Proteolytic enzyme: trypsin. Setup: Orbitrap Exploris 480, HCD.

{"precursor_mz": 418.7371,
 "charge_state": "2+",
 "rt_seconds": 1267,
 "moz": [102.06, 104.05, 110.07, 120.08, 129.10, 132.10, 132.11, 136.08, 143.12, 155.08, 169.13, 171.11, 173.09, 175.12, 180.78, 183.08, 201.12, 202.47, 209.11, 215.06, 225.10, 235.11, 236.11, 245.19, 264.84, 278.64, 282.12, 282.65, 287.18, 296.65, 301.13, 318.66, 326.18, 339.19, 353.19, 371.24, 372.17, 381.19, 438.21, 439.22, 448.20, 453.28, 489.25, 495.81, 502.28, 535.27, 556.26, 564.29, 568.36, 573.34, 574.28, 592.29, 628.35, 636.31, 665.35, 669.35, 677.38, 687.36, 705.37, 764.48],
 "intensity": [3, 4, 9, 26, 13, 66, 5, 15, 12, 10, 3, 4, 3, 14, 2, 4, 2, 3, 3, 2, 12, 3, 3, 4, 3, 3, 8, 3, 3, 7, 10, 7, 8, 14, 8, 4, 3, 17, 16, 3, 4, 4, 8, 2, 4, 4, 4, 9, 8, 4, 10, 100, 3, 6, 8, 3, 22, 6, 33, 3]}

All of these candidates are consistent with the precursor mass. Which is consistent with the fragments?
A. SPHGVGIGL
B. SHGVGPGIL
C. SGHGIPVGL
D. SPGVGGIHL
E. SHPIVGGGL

Answer: B (SHGVGPGIL). For the b and y ions, the match counts are 4 for A, 11 for B, 4 for C, 3 for D and 4 for E.

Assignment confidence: 0.99
Peak labels: 132.10 is y1, 245.19 is y2, 225.10 is b2, 282.12 is b3, 381.19 is b4, 438.21 is b5, 535.27 is b6, 592.29 is b7, 296.65 is b7 2+, 705.37 is b8, 353.19 is b8 2+, 574.28 is b7-H2O, 687.36 is b8-H2O, 564.29 is a7, 677.38 is a8, 143.12 is internal-GI-CO, 155.08 is internal-GP, 171.11 is internal-GI, 110.07 is imm. H